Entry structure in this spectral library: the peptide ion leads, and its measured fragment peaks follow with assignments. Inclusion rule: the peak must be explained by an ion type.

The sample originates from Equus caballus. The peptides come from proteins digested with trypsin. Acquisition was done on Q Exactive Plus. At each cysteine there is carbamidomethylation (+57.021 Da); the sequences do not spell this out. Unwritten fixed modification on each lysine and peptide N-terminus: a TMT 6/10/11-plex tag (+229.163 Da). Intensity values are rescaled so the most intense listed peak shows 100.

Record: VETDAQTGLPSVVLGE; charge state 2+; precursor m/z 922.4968
101.07 | 5 "immonium Q"; 148.06 | 10 "y(1)+"; 167.08 | 50 "int PS-H2O"; 171.11 | 4 "int GL"; 171.15 | 4 "int VV-CO"; 185.09 | 32 "int PS"
185.16 | 14 "int VL-CO"; 187.07 | 3 "y(2)-H2O+"; 199.14 | 4 "int VV"; 200.10 | 3 "int AQ"; 205.08 | 17 "y(2)+"; 213.16 | 11 "int VL"
230.17 | 9 "whole tag"; 266.15 | 54 "int PSV-H2O"; 270.18 | 2 "int VLG"; 284.16 | 55 "int PSV"; 301.24 | 4 "a(1)+"; 318.17 | 8 "y(3)+"
329.24 | 11 "b(1)+"; 369.25 | 2 "int VVLG"; 383.23 | 33 "int PSVV"; 397.24 | 3 "int LPSV"; 417.24 | 4 "y(4)+"; 458.28 | 14 "b(2)+"
496.31 | 9 "int PSVVL"; 553.33 | 3 "int PSVVLG"; 559.33 | 6 "b(3)+"; 656.34 | 3 "b(4)-H2O+"; 674.35 | 48 "b(4)+"; 700.39 | 11 "y(7)+"
745.39 | 29 "b(5)+"; 845.45 | 7 "a(6)+"; 873.45 | 35 "b(6)+"; 946.50 | 3 "a(7)+"; 956.49 | 5 "b(7)-H2O+"; 974.50 | 18 "b(7)+"
1003.53 | 2 "a(8)+"; 1013.51 | 12 "b(8)-H2O+"; 1031.52 | 88 "b(8)+"; 1116.61 | 24 "a(9)+"; 1126.59 | 4 "b(9)-H2O+"; 1144.60 | 100 "b(9)+"
1310.68 | 4 "b(11)-H2O+"; 1328.68 | 3 "b(11)+"; 1427.74 | 3 "b(12)+"; 1526.83 | 2 "b(13)+"
Assignment confidence: firm